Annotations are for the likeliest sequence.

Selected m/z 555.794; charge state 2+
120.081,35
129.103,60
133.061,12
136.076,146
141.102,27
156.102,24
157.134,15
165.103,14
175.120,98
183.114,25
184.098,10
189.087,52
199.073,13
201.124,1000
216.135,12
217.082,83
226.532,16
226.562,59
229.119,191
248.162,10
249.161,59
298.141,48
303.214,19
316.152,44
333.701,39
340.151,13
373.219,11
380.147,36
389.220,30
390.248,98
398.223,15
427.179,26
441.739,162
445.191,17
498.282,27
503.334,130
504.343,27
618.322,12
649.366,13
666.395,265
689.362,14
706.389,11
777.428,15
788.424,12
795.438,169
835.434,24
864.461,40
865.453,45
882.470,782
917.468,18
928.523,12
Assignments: y1 +R at 175.12, y2 +K at 303.21, y3 +S at 390.25, y4 +L at 503.33, y5 +Y at 666.40, y5(2+) at 333.70, y6 +E at 795.44, y6(2+) at 398.22, y7 +S at 882.47, y7(2+) at 441.74, y8(2+) +I at 498.28, b2 +DI at 229.12, b3 +S at 316.15, b4 +E at 445.19, y3-NH3 at 373.22, y5-NH3 at 649.37, y6-H2O at 777.43, y6-H2O(2+) at 389.22, y7-H2O at 864.46, b3-H2O at 298.14, b4-H2O at 427.18, a2 at 201.12, internal SE-CO at 189.09, internal SE-H2O at 199.07, internal SK at 216.14, internal SE at 217.08, internal SEY at 380.15, imm Y at 136.08
Proposed peptides:
1. DISEYLSKR, 0.99
Modifications: none; Explained intensity: 87%; Backbone bonds with an ion: 8 of 8; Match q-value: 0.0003; Source protein: Alcohol dehydrogenase, class IV (Ferpe_1767, H9UE77); Position in protein: 32-40; Precursor neutral mass: 1109.573 Da

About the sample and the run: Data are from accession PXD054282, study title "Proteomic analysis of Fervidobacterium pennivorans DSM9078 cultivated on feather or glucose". Sample organism: Fervidobacterium pennivorans DSM 9078. Experimental condition: strain: DSM 9078; genome: CP003260. Digestion of the proteins employed trypsin. Instrument: Orbitrap Exploris 480.